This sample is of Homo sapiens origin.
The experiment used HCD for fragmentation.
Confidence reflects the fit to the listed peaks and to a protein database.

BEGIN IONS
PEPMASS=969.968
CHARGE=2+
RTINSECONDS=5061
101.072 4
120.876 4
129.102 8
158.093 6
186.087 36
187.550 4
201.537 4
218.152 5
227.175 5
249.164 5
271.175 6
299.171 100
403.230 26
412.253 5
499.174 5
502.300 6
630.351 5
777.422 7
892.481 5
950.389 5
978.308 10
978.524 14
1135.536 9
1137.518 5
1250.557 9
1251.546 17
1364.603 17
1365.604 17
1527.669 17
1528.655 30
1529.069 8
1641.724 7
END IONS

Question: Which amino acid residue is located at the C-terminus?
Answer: Lysine, K.

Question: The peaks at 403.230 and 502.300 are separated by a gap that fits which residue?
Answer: Observed difference: 99.070. Matching residue: valine (V). Residue mass: 99.068.

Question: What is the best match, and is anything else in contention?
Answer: NAIIYNN(deam)NEDFQVGQAK
Certainty: probable
Other candidates: NAIIYN(deam)NNEDFQVGQAK [outside chance]

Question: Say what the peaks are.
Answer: 299.17 b3, 186.09 b2, 403.23 y4, 1365.60 y12 M+1, 1364.60 y12, 1527.67 y13, 1135.54 y10, 1250.56 y11, 129.10 y1-H2O, 777.42 y7, 271.18 a3, 158.09 a2, 502.30 y5, 227.18 int II, 218.15 y2, 630.35 y6, 412.25 b4, 101.07 immonium Q

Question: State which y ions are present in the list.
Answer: y2, y4, y5, y6, y7, y10, y11, y12 and y13.

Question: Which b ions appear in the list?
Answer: b2, b3 and b4.

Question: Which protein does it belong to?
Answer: Transketolase (TKT, P29401), residues 477 to 493.

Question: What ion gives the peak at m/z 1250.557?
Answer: Peak m/z 1250.557 -> y11: the last 11 residues (NNEDFQVGQAK), charge 1+.